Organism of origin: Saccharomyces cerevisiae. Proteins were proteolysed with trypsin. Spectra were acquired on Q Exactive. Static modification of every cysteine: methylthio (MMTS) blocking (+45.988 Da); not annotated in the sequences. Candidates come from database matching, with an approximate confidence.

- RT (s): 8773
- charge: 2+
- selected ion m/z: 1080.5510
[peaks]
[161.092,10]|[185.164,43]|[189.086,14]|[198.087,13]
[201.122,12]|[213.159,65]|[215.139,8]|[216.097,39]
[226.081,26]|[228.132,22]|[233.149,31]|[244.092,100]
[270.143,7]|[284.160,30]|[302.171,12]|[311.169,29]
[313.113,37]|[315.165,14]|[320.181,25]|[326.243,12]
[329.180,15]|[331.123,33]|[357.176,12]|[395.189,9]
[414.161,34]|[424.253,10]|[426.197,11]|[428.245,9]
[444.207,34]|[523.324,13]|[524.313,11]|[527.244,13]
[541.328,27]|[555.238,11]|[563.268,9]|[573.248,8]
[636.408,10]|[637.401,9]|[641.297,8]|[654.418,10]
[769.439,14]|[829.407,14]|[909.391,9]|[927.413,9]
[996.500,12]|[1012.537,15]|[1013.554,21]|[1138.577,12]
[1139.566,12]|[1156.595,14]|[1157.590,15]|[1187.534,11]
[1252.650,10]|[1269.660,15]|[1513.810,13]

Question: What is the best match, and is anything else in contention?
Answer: VLINTLDNESGLQSINESTL
Match confidence: 0.99

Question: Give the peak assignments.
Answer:
mz,ion
233.149,y2
320.181,y3
563.268,y5
213.159,b2
326.243,b3
541.328,b5
654.418,b6
769.439,b7
1012.537,b9
1156.595,b11
1269.660,b12
215.139,y2-H2O
302.171,y3-H2O
523.324,b5-H2O
524.313,b5-NH3
636.408,b6-H2O
637.401,b6-NH3
1138.577,b11-H2O
1139.566,b11-NH3
1252.650,b12-NH3
185.164,a2
311.169,int INT-H2O
313.113,int NES-H2O
315.165,int SIN
329.180,int INT
331.123,int NES
357.176,int INE
444.207,int NTLD
1157.590,b11 13C

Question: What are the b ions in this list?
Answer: b2, b3, b5, b6, b7, b9, b11 and b12.